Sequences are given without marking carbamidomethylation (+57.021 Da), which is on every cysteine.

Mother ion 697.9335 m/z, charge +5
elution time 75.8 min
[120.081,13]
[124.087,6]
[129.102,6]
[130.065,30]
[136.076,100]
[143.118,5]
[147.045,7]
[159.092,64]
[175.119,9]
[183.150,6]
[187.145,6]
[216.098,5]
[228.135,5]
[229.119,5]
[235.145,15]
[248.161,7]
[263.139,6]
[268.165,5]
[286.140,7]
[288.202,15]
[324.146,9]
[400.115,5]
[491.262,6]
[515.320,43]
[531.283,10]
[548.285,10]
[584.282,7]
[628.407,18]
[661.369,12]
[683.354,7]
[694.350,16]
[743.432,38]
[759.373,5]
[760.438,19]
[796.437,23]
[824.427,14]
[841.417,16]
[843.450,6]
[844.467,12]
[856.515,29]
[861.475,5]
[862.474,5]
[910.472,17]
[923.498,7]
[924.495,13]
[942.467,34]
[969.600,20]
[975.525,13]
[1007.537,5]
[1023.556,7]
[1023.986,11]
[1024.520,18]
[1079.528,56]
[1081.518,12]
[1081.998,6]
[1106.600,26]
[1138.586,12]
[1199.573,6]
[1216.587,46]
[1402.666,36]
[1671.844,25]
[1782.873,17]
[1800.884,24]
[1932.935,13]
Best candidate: YPIEHGIITNWDDMEK[Formyl]IWHHTFYNELR 0.90
Modifications: formylation on K16
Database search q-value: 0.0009
Neutral mass: 3484.631 Da
Assignments: 120.08 is immonium F; 136.08 is immonium Y; 159.09 is immonium W; 175.12 is y1; 216.10 is internal TN; 286.14 is internal EK[Formyl]; 288.20 is y2; 324.15 is internal WH; 531.28 is y4; 694.35 is y5; 841.42 is y6; 923.50 is b8; 942.47 is y7; 1023.99 is y15 2+; 1079.53 is y8; 1138.59 is b10; 1199.57 is y9-NH3; 1216.59 is y9; 1402.67 is y10; 1671.84 is y12; 1782.87 is y13-H2O; 1800.88 is y13

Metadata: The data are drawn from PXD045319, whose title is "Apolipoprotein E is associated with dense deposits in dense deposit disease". The origin of the sample is Homo sapiens. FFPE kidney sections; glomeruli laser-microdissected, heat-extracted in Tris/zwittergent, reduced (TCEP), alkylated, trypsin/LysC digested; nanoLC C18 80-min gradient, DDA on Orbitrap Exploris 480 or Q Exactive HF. Sample conditions: material: laser-microdissected glomeruli (FFPE kidney biopsy). Digestion: trypsin.